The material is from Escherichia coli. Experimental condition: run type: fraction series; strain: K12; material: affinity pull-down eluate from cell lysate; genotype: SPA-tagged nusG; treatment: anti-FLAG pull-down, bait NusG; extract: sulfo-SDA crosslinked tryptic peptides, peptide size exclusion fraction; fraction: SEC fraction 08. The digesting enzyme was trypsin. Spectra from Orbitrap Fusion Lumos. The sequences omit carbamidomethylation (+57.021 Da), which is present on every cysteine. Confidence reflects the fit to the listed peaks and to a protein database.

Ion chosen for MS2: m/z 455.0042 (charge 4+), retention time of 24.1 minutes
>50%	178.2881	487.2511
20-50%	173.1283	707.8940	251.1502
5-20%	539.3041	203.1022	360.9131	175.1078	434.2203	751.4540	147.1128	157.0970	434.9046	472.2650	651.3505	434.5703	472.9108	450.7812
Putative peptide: TTSILHLLAHKDPNEK
Conf.: 0.90
Mods: none
Source protein: Zinc chaperone YeiR (yeiR, P33030)
Organism: Escherichia coli
Neutral mass: 1815.988 Da
Annotated peaks: 147.1128 [y(1)], 487.2511 [y(4)], 434.2203 [y(7)++], 651.3505 [y(11)++], 434.5703 [y(11)+++], 707.8940 [y(12)++], 472.2650 [y(12)+++], 203.1022 [b(2)], 175.1078 [a(2)], 251.1502 [internal LH], 434.9046 [y(11)+++ iso1]